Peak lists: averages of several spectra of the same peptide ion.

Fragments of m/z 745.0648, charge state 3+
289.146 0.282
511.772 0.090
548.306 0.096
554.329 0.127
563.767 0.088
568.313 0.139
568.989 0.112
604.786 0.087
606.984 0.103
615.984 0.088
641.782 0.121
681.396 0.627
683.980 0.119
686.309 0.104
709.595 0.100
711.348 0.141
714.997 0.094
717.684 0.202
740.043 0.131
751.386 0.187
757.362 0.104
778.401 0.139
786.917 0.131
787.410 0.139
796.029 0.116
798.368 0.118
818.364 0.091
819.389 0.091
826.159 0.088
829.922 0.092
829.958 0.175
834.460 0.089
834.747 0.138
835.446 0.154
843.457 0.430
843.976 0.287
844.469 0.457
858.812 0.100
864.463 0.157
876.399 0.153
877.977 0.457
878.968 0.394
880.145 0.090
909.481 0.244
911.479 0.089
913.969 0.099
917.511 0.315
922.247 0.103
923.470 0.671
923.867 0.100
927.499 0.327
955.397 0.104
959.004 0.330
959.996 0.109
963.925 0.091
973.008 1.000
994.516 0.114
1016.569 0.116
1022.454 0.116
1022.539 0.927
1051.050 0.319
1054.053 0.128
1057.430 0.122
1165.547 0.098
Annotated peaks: {"289.146": "y3", "681.396": "b6", "786.917": "b15++", "787.410": "b15++ M+1", "819.389": "y8", "834.460": "b16-H2O++", "843.457": "b16++", "923.470": "b17++", "973.008": "b18++", "1022.539": "b19++", "1051.050": "b20++"}
Shortlist:
- FALHLVPSGILHEGTLC[+57.0215]VVGN 90%
Elemental formula: C101H161N27O28S
Bond coverage: 8 of 20
Protein: Adenylosuccinate synthetase, chloroplastic (PURA, O24578)
Position in protein: 110-130
Taxon: Zea mays
Order not shown by the fragments: F1-V6, P7-E13, G14-T15

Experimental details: Taxon: Zea mays. The data were collected using CID fragmentation.